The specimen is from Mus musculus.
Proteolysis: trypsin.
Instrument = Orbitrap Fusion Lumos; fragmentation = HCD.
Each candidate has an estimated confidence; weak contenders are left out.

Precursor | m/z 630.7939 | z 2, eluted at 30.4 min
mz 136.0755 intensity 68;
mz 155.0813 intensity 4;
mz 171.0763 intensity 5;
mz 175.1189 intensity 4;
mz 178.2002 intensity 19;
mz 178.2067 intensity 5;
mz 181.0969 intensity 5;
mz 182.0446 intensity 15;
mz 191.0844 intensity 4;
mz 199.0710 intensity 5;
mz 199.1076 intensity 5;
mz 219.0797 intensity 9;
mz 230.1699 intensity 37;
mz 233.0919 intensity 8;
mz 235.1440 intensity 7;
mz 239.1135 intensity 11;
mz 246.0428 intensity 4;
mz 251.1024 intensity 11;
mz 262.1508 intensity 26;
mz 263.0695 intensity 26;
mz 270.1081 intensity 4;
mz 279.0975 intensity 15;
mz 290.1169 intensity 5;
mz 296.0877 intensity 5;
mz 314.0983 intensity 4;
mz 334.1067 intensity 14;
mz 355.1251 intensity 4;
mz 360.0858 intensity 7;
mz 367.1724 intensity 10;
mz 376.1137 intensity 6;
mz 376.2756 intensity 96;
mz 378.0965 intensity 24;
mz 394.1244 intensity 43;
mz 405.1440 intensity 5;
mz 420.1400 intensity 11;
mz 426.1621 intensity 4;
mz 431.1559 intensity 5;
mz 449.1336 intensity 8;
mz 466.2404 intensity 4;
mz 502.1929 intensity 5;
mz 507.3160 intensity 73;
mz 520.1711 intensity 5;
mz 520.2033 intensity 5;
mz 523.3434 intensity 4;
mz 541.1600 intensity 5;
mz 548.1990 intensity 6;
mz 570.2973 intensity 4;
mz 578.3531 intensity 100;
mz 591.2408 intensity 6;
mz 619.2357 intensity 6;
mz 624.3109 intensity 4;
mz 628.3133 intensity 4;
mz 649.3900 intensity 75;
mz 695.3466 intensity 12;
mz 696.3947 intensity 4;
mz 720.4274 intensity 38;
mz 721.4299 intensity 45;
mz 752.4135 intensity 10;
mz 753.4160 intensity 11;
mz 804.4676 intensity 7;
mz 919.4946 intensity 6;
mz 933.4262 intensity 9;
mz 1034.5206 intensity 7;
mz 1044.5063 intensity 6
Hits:
- YDDM(ox)AAAMK(tmt) (99%)
Modified residues: oxidation on M4 and a TMT 6/10/11-plex tag on K9
Theoretical neutral mass: 1259.5729 Da
Error: +0.3 ppm
Precursor neutral mass: 1259.573 Da
Order not fixed by the main ion series: Y1-D2
Matched peaks:
Imm-Y 136.0755
int. M(ox)A-CO 191.0844
int. M(ox)A 219.0797
whole tag 230.1699
a2 251.1024
int. DM(ox) 263.0695
b2 279.0975
int. M(ox)AA 290.1169
int. DM(ox)A 334.1067
b3-H2O 376.1137
y1 376.2756
int. DDM(ox) 378.0965
b3 394.1244
int. DM(ox)AA 405.1440
int. DDM(ox)A 449.1336
y2 507.3160
b4 541.1600
b5-CH4SO 548.1990
y3 578.3531
b6-CH4SO 619.2357
y4 649.3900
y5 720.4274